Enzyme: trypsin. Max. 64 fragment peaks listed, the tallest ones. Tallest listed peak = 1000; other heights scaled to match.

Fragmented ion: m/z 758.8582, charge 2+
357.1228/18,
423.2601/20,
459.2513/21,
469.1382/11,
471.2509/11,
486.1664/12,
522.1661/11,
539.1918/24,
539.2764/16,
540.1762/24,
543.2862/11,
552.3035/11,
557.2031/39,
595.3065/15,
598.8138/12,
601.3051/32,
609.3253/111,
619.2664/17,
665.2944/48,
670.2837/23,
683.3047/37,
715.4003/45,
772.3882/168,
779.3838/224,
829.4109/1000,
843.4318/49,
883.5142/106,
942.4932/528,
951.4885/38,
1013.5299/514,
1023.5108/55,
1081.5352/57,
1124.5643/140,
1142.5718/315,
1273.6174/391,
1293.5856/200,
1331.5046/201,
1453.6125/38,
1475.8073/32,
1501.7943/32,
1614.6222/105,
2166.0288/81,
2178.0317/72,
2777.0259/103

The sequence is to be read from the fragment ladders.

The precursor appears at m/z 758.8582 with charge 2+; its neutral mass is 1515.702 Da.

y ladder, starting at 19.018 for water plus a proton, read from the C-terminus:
y? 423.2601: +404.2423 = a gap, not read here
y? 552.3035: +129.0434 = E
y? 609.3253: +57.0218 = G
y? 772.3882: +163.0629 = Y
y? 829.4109: +57.0227 = G
y? 942.4932: +113.0823 = L/I
y? 1013.5299: +71.0367 = A
y? 1142.5718: +129.0419 = E
y? 1273.6174: +131.0456 = M
Taking the last y ion from MH+ leaves 243.09 = maybe D + Q, or E + N, or G + W; order not shown

Putting the steps together: [243.09]MEALGYGE[404.2423]. This is not a full sequence. Mass does not tell L from I, so L stands for either.

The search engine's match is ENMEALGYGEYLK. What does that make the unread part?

- EN: calculated 243.086, observed 243.09
- YLK: calculated 404.242, observed 404.2423
Its calculated mass is 1515.692 Da, and the precursor gives 1515.702.

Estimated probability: 0.99
Interpreted peaks:
| m/z | ion |
|---|---|
| 423.2601 | y3 |
| 552.3035 | y4 |
| 609.3253 | y5 |
| 772.3882 | y6 |
| 829.4109 | y7 |
| 942.4932 | y8 |
| 1013.5299 | y9 |
| 1142.5718 | y10 |
| 1273.6174 | y11 |
| 1124.5643 | y10-H2O |
| 357.1228 | b3-H2O |
| 486.1664 | b4-H2O |
| 557.2031 | b5-H2O |
| 670.2837 | b6-H2O |